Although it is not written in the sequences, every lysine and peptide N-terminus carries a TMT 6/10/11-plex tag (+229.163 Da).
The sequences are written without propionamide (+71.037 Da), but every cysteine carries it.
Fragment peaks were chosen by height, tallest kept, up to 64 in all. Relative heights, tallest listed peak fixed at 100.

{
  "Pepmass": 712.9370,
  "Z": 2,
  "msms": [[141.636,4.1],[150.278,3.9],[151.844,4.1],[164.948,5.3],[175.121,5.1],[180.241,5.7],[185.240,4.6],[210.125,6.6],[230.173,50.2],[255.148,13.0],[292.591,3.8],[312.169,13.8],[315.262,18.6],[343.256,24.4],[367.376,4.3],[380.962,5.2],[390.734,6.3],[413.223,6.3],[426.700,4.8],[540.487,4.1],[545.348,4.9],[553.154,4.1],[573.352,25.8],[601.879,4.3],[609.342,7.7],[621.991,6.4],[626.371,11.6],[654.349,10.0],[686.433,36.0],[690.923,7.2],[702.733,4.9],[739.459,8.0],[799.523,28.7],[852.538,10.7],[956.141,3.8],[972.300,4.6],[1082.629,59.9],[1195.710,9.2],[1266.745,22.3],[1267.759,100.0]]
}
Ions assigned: y1 175.121 | y6 626.371 | y7 739.459 | y8 852.538 | y10 1082.629 | b1 343.256 | b3 573.352 | b4 686.433 | b5 799.523 | y2-NH3 255.148 | y3-NH3 312.169 | y4-NH3 413.223 | y6-NH3 609.342 | a1 315.262 | a3 545.348 | tag ion 230.173
Rank 1: ITEIIPVTGPR (very strong)
Intensity explained: 58%
Bonds covered: 5 of 10
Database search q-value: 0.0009
Taxon: Mus musculus
Order not fixed by the main ion series: T2-E3, P6-P10

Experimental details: The biological material was derived from Mus musculus. Recorded for this sample: material: brain myelin; mixed conditions: wild type and FA2H knockout at 6, 13 and 17 months. Digestion: trypsin. Note that the instrument was LTQ Orbitrap Velos. Fragments with a clear isotope pattern were recalculated as singly charged ions.